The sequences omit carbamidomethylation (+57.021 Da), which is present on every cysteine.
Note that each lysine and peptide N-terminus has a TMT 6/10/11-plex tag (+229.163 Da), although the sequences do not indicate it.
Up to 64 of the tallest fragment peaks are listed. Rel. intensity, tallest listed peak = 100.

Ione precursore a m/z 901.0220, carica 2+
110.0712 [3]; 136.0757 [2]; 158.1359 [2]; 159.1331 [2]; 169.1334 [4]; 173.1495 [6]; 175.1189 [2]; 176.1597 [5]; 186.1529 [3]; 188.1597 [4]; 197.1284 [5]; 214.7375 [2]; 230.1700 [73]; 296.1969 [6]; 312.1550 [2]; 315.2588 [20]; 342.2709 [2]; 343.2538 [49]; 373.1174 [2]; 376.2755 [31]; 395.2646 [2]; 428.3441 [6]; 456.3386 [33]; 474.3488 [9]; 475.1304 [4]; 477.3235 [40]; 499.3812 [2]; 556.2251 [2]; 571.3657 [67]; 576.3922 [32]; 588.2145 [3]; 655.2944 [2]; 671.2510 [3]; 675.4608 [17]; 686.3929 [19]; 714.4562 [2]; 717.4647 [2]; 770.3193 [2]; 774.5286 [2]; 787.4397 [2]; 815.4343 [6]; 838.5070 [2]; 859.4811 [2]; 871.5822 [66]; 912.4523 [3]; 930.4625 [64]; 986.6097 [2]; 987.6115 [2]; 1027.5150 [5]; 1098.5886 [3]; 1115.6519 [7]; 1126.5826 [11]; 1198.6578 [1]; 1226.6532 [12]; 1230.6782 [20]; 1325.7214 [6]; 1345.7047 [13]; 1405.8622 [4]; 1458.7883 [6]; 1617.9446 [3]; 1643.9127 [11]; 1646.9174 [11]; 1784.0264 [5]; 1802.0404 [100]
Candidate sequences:
1. LLN[Deamidated]DEDPVVVTK (almost certain)
Modifications: deamidation on N3
Share of listed intensity explained: 74%
Cleavages seen: 11 of 11
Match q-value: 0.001
Organism: Homo sapiens
Assignments:
110.0712 [3] = unknown; 136.0757 [2] = unknown; 158.1359 [2] = unknown; 159.1331 [2] = unknown; 169.1334 [4] = internal PV-CO; 173.1495 [6] = unknown; 175.1189 [2] = unknown; 176.1597 [5] = unknown; 186.1529 [3] = unknown; 188.1597 [4] = unknown; 197.1284 [5] = internal PV; 214.7375 [2] = unknown; 230.1700 [73] = whole tag; 296.1969 [6] = internal PVV; 312.1550 [2] = internal DPV; 315.2588 [20] = a1; 342.2709 [2] = unknown; 343.2538 [49] = b1; 373.1174 [2] = unknown; 376.2755 [31] = y1; 395.2646 [2] = internal PVVV; 428.3441 [6] = a2; 456.3386 [33] = b2; 474.3488 [9] = unknown; 475.1304 [4] = internal N[Deamidated]DED; 477.3235 [40] = y2; 499.3812 [2] = unknown; 556.2251 [2] = unknown; 571.3657 [67] = b3; 576.3922 [32] = y3; 588.2145 [3] = unknown; 655.2944 [2] = unknown; 671.2510 [3] = unknown; 675.4608 [17] = y4; 686.3929 [19] = b4; 714.4562 [2] = unknown; 717.4647 [2] = unknown; 770.3193 [2] = unknown; 774.5286 [2] = y5; 787.4397 [2] = a5; 815.4343 [6] = b5; 838.5070 [2] = unknown; 859.4811 [2] = unknown; 871.5822 [66] = y6; 912.4523 [3] = b6-H2O; 930.4625 [64] = b6; 986.6097 [2] = y7; 987.6115 [2] = y7+i; 1027.5150 [5] = b7; 1098.5886 [3] = a8; 1115.6519 [7] = y8; 1126.5826 [11] = b8; 1198.6578 [1] = unknown; 1226.6532 [12] = unknown; 1230.6782 [20] = y9; 1325.7214 [6] = unknown; 1345.7047 [13] = y10; 1405.8622 [4] = unknown; 1458.7883 [6] = y11; 1617.9446 [3] = unknown; 1643.9127 [11] = unknown; 1646.9174 [11] = unknown; 1784.0264 [5] = unknown; 1802.0404 [100] = unknown

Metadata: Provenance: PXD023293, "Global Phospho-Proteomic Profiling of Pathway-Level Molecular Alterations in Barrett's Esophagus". The sample was sourced from Homo sapiens. Sample details: material: esophageal biopsy; multiplexed: Barrett's esophagus, paired adjacent normal and non-Barrett's control biopsies. Digested with trypsin. What were the spectra measured on? Q Exactive HF-X. Fragment peaks have been charge-reduced to 1+ wherever their charge could be determined.